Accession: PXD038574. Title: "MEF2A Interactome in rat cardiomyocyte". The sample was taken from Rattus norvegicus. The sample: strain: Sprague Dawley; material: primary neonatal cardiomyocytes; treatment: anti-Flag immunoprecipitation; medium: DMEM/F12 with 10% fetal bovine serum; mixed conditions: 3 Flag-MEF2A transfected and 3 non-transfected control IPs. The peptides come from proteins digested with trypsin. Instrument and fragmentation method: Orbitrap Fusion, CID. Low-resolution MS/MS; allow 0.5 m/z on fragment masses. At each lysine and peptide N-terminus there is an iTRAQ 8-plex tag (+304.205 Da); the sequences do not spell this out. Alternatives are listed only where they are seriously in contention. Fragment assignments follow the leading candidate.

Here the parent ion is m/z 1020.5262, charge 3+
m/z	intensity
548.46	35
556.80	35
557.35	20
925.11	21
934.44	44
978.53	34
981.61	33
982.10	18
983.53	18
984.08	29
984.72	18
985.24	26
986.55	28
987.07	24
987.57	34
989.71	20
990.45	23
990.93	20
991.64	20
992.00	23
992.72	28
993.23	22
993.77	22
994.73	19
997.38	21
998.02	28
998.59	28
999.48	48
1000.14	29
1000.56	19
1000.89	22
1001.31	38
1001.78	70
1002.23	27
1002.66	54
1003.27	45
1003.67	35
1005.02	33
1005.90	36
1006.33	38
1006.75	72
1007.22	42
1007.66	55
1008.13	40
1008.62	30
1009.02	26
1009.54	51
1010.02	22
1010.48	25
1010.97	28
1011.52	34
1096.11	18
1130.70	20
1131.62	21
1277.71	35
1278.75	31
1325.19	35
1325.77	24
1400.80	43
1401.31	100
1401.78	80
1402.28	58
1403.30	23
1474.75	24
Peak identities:
y8+ 978.53
b17++ 992.00
y10-NH3+ or y21-H2O++ 1131.62
y20-H2O++ 1096.11
Candidates:
#1 APSYGAGELLDFSLADAVNQEFLATR, toss-up, 60%
#2 other, toss-up, 40%